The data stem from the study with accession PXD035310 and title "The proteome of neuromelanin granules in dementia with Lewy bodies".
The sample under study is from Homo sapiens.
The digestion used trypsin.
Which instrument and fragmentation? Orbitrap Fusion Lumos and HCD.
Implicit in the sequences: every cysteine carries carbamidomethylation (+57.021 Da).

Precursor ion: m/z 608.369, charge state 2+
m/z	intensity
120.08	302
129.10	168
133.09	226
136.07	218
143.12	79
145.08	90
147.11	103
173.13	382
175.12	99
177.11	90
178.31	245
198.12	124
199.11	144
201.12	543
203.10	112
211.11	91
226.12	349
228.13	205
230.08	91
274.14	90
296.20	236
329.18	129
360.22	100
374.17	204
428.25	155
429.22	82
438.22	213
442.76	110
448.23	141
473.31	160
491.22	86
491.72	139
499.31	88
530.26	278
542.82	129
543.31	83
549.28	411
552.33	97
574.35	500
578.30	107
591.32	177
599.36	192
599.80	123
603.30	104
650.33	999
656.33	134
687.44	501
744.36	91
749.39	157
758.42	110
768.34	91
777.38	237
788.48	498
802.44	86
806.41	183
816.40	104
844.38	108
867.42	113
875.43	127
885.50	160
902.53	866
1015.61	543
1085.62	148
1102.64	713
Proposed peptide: ISLNTLTLNVK, probability 0.99
Modified residues: none | Elemental formula: C54H98N14O17 | Explained intensity: 49% | Bonds covered: 9 of 10 | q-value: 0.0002 | Protein match: Flotillin-1 (FLOT1, O75955) | Species: Homo sapiens
Annotation: [(129.10, "y1-H2O"), (147.11, "y1"), (173.13, "a2"), (201.12, "b2"), (228.13, "internal-LN"), (296.20, "b3-H2O"), (329.18, "internal-LNT"), (360.22, "y3"), (428.25, "b4"), (442.76, "y8-H2O++"), (473.31, "y4"), (499.31, "y9-H2O++"), (542.82, "y10-H2O++"), (543.31, "y10-NH3++"), (574.35, "y5"), (599.36, "prec-H2O++"), (687.44, "y6"), (788.48, "y7"), (885.50, "y8-NH3"), (902.53, "y8"), (1015.61, "y9"), (1085.62, "y10-NH3"), (1102.64, "y10")]